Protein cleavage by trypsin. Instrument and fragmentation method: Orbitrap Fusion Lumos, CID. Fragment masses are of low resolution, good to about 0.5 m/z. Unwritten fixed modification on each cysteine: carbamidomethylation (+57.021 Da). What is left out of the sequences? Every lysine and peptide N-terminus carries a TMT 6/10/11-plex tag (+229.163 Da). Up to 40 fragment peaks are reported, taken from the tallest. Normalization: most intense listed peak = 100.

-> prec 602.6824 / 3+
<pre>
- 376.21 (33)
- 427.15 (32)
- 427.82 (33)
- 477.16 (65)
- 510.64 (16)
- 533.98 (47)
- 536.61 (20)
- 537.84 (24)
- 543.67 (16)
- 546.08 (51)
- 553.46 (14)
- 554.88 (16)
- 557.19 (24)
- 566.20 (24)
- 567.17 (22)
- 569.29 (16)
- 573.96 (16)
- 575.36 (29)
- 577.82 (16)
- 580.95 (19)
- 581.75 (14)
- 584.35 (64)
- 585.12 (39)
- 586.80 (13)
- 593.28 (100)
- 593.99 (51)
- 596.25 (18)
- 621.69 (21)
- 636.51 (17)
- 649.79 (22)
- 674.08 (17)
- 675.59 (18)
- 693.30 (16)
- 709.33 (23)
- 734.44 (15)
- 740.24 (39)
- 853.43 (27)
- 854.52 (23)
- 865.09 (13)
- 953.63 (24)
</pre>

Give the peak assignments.
m/z 376.21: y1
m/z 427.82: b8^2
m/z 477.16: b9^2
m/z 533.98: b10^2
m/z 569.29: y8^2
m/z 575.36: y3-H2O
m/z 593.28: y3
m/z 675.59: y11^2
m/z 740.24: y4
m/z 853.43: y5
m/z 953.63: b9

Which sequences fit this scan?
1. GLGGVGLAVIM(+15.99)GCK | 99%

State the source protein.
Alcohol dehydrogenase class-3 (Adh5, P12711), residues 199 to 212; number of other genes with the same peptide: 1.

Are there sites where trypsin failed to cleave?
Zero.